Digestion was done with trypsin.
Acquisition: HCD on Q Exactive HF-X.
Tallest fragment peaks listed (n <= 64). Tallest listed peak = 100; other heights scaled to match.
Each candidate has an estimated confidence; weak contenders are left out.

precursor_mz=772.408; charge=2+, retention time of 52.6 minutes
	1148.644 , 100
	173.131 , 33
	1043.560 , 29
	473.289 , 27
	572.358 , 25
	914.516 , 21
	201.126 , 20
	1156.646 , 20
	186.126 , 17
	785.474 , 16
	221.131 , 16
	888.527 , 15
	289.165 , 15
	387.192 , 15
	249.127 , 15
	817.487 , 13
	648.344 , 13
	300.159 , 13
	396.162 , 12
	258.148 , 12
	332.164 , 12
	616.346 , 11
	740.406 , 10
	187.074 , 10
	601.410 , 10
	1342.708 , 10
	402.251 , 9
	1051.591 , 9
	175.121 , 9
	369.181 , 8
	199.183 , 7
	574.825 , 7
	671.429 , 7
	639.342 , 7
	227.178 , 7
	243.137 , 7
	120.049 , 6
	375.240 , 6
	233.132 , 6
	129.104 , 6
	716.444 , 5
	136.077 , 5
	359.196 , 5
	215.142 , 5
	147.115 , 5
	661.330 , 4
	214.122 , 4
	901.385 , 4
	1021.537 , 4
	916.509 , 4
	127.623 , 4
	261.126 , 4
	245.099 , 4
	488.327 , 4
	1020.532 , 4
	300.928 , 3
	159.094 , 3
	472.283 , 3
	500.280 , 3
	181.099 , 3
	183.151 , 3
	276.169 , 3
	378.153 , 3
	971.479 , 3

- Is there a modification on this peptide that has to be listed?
  The answer is yes: oxidation on M3.

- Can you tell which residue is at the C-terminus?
  Arginine (R)

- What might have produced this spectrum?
  - TFM[Oxidation]PYATDLIVTR: 0.99

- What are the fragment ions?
  175.121	y1
276.169	y2
375.240	y3
488.327	y4
601.410	y5
716.444	y6
817.487	y7
888.527	y8
1051.591	y9
1148.644	y10
574.825	y10^2
648.344	y11^2
249.127	b2
396.162	b3
616.346	y11-CH4SO^2
639.342	y11-H2O^2
332.164	b3-CH4SO
378.153	b3-H2O
221.131	a2
740.406	p-CH4SO^2
661.330	int. PYATDL
136.077	imm Y
Probable second peptide in the scan: SLGELEENVVAINR/2 at m/z 771.92, with b2 201.126, b3 258.148, y2 289.165, b4 387.192, y3 402.251, y4 473.289, b5 500.280, y5 572.358, y6 671.429, y7 785.474, y8 914.516, b9 971.479, y9 1043.560, y10 1156.646, y12 1342.708